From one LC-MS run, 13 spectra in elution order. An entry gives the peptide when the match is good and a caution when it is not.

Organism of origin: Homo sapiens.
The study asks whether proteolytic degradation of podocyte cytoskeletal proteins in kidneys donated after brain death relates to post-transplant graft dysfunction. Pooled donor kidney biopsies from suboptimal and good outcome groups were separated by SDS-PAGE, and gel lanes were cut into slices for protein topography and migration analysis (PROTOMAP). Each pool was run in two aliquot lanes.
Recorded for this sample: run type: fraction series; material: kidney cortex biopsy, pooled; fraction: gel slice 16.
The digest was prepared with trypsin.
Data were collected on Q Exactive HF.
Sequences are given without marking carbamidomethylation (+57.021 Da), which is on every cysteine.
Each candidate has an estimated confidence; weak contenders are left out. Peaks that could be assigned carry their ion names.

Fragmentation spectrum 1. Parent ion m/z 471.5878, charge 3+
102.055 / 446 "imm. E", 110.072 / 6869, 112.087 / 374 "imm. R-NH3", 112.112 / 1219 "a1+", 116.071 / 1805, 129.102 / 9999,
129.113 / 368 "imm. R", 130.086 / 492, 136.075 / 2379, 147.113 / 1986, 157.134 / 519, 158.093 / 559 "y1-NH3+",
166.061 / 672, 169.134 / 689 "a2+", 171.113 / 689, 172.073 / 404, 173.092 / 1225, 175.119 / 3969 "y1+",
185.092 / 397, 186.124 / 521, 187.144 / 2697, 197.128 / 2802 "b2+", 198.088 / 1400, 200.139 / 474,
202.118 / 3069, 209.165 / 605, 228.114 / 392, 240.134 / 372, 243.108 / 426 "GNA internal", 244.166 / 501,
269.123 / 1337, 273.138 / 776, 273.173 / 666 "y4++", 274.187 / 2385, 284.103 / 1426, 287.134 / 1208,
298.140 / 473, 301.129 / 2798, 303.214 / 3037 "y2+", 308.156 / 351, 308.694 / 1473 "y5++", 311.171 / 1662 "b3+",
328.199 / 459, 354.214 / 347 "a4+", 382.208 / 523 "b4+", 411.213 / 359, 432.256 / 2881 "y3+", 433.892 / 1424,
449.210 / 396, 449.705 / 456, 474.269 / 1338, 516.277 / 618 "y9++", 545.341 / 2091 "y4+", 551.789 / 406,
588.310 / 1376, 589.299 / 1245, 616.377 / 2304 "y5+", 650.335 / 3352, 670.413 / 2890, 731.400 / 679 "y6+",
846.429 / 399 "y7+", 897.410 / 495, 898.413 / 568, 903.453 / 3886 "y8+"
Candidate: [Delta:H(2)C(2)]-IGNAKGDDALEKR
Match confidence: favoured, 75%
Not ruled out: none

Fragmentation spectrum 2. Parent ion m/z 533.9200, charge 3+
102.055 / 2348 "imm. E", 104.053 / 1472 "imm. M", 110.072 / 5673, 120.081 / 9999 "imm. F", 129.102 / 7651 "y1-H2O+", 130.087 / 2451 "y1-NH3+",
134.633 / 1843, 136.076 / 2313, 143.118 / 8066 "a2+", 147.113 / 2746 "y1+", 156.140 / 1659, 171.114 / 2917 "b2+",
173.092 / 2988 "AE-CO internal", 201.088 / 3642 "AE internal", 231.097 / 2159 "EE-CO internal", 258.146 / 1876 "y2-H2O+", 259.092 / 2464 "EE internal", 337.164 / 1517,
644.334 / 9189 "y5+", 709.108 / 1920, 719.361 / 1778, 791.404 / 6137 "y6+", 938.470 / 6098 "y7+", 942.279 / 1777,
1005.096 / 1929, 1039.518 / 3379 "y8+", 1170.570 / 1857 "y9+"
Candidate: VAEEMTFFPRDEK via the M+1 peak
Match confidence: secure, 99%
Not ruled out: none
Backbone bonds with an ion: 7 of 12; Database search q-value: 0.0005

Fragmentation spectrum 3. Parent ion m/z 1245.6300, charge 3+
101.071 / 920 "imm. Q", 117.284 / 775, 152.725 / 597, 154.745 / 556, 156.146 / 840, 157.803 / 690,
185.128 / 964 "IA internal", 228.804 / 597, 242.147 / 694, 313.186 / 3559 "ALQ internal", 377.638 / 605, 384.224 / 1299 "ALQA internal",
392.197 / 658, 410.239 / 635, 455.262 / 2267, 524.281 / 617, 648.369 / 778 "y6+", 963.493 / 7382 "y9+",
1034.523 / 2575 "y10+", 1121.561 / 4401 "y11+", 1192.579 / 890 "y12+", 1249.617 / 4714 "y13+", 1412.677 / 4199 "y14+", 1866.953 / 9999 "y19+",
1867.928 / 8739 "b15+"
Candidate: YWKEHHFEGIALVEKALQAAYGASAPSMTSATLR via the M+1 peak
Match confidence: uncertain, 50%
Not ruled out: YWKEHHFEGIALVEKALQ[Deamidated]AAYGASAPSMTSATLR - outside chance, 5%
Either deamidation, or the instrument picked a heavier isotope.

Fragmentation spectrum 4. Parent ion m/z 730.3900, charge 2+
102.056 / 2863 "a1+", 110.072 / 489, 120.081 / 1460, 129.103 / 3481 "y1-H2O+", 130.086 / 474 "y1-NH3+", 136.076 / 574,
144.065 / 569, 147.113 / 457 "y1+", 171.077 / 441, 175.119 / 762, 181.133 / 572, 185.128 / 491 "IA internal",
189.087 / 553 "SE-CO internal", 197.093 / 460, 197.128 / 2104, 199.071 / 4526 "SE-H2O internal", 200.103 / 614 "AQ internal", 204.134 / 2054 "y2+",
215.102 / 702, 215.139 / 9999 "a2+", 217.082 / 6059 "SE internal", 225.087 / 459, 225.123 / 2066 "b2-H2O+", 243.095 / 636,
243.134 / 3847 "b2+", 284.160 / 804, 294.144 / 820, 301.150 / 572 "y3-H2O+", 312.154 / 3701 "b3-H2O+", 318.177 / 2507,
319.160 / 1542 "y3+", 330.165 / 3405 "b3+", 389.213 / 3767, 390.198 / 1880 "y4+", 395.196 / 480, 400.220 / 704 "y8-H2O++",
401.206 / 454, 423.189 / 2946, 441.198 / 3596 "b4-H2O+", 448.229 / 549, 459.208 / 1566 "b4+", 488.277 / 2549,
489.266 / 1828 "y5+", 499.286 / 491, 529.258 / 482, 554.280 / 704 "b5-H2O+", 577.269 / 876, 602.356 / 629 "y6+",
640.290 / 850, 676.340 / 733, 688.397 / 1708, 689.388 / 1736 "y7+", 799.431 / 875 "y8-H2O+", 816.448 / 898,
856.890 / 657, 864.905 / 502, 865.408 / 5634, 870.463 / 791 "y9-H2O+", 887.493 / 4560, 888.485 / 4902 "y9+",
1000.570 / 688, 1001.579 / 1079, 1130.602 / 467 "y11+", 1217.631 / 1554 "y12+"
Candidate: ELSEIAQSIVAN[Deamidated]GK
Match confidence: uncertain, 55%
Not ruled out: ELSEIAQ[Deamidated]SIVANGK - outside chance, 10%
The doubt is over which residue is modified.

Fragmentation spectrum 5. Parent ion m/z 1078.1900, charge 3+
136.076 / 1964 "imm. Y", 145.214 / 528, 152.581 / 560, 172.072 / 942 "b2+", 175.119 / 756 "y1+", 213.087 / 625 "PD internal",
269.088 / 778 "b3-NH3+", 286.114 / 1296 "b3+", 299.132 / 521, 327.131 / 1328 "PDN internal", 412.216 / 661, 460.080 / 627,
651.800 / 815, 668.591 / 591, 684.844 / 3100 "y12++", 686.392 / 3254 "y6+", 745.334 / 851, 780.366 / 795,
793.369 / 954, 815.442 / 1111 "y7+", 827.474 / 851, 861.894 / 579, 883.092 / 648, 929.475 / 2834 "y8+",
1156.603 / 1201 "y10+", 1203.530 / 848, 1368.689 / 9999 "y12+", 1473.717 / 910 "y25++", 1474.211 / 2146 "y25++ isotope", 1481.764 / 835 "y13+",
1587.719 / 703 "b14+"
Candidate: NGNPVAENFRMEEVYLPDNINEGQVQVR via the M+1 peak
Match confidence: probable, 85%
Not ruled out: none
Backbone bonds with an ion: 10 of 27; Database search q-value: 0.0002

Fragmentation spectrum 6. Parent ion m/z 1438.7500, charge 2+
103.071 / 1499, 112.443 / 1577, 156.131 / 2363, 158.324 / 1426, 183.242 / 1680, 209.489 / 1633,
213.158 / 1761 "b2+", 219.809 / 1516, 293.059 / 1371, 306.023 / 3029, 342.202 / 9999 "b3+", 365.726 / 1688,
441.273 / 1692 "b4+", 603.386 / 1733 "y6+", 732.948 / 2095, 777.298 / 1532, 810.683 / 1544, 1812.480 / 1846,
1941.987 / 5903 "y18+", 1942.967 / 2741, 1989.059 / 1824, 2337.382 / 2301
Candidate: VLEVYTTQPGVQFYTGNFLDGTLKGK via the M+1 peak
Match confidence: uncertain, 55%
Not ruled out: none

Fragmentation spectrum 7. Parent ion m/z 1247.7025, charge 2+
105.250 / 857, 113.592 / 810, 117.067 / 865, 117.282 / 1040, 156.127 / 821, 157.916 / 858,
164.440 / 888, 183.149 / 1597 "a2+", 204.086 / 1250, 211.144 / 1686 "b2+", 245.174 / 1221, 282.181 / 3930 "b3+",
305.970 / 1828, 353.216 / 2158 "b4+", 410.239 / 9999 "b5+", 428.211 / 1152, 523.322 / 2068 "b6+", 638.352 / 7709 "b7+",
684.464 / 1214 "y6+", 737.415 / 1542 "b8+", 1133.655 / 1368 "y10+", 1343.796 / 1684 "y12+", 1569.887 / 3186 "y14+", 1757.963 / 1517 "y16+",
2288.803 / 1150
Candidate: [Delta:H(2)C(2)]-IAAAGLDVTSPEPLPTNHPLLTLK
Match confidence: uncertain, 40%
Not ruled out: none

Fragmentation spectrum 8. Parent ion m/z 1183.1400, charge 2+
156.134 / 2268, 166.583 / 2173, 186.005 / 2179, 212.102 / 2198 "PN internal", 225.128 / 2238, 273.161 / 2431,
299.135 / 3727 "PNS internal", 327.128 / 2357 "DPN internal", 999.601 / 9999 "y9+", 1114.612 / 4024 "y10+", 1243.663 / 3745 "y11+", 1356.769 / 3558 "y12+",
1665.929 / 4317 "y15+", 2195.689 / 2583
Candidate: WVDPNSPVLLEDPVLCALAKK via the M+1 peak
Match confidence: probable, 85%
Not ruled out: none
Backbone bonds with an ion: 5 of 20; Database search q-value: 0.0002

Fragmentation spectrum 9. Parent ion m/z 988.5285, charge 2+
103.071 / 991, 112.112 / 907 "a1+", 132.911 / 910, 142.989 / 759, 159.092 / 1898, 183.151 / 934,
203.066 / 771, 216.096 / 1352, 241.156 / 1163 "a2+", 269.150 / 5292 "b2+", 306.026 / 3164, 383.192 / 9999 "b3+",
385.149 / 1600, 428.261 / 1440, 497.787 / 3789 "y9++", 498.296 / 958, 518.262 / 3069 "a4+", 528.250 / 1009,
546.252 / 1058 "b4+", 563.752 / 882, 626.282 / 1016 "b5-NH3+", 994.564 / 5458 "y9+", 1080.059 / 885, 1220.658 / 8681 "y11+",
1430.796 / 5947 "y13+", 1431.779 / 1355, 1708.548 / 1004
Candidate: [Delta:H(2)C(2)]-LENYPIPEPGPNEVLLR
Match confidence: outside chance, 35%
Not ruled out: none

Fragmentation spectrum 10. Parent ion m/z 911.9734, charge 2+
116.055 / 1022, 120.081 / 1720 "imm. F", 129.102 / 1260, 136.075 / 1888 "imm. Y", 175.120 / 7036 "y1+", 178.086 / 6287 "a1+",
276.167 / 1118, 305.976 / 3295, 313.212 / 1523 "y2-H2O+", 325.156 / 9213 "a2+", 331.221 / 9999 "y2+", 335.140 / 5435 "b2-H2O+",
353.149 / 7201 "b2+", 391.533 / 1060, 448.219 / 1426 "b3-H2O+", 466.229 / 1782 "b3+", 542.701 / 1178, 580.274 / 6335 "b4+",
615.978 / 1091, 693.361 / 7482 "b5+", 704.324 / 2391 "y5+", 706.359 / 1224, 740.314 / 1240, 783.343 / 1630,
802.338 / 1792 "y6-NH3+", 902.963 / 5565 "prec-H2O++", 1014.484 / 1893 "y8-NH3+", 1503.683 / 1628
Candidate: [Acetyl]-YFLNLVLVDEEDRR
Match confidence: probable, 90%
Not ruled out: none
Precursor error: +3.4 ppm; Backbone bonds with an ion: 7 of 13; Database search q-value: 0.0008

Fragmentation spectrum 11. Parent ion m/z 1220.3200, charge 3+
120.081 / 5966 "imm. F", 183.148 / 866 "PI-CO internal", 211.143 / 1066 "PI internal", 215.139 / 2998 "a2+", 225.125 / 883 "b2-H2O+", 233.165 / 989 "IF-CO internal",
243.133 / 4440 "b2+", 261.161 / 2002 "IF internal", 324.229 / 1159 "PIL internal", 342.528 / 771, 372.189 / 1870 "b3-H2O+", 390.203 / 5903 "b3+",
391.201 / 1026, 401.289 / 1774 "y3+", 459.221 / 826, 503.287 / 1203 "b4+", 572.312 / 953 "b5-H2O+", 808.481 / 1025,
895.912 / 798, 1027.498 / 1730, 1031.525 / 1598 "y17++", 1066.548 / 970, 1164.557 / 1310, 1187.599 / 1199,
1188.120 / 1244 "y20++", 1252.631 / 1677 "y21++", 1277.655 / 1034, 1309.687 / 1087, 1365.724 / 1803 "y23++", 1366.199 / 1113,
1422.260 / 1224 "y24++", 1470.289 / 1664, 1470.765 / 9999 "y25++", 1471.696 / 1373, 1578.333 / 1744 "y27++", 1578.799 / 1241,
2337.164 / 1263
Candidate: EIFLSQPILLELEAPLKICGDIHGQ[Deamidated]YYDLLR via the M+1 peak
Match confidence: probable, 85%
Not ruled out: none
Backbone bonds with an ion: 10 of 30

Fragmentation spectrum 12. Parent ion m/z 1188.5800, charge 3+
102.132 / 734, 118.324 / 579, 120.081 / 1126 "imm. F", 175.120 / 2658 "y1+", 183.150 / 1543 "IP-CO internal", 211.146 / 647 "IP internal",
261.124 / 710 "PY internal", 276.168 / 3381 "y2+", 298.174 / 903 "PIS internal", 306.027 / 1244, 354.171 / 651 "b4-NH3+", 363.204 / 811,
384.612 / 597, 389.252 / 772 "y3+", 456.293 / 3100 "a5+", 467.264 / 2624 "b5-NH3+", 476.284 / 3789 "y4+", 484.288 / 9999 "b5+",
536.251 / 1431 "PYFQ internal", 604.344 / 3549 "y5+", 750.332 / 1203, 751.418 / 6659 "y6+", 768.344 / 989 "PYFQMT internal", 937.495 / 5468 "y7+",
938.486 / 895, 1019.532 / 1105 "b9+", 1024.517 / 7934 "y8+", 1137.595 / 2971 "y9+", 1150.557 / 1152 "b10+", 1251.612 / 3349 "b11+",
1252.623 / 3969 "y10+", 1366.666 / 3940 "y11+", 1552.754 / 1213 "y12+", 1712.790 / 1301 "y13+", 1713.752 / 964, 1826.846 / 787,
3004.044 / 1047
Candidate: KGNAIPYFQMTPISTSLCWNDLSWFQSITR via the M+2 peak
Match confidence: secure, 99%
Not ruled out: none
Backbone bonds with an ion: 17 of 29; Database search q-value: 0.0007

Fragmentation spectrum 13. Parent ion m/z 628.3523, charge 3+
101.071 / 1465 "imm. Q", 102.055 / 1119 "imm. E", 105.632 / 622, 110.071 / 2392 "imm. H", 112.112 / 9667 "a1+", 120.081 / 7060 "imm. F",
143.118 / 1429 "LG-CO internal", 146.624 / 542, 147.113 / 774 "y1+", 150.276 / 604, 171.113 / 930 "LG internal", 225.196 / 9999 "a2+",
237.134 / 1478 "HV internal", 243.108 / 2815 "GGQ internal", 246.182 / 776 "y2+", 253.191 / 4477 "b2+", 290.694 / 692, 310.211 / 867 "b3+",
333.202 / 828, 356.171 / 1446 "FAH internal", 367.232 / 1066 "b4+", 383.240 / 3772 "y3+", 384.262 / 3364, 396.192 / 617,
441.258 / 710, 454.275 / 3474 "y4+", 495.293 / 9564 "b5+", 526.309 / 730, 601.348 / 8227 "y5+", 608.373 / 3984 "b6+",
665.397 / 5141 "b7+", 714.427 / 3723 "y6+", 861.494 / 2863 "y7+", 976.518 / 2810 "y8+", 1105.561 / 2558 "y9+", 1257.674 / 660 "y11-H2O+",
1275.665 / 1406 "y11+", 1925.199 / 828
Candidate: [Delta:H(2)C(2)]-LLGGQIGLEDFIFAHVK
Match confidence: uncertain, 45%
Not ruled out: [Delta:H(2)C(2)]-LLGGQLGLEDFIFAHVK - uncertain, 45%
These differ only by I and L, which have the same mass.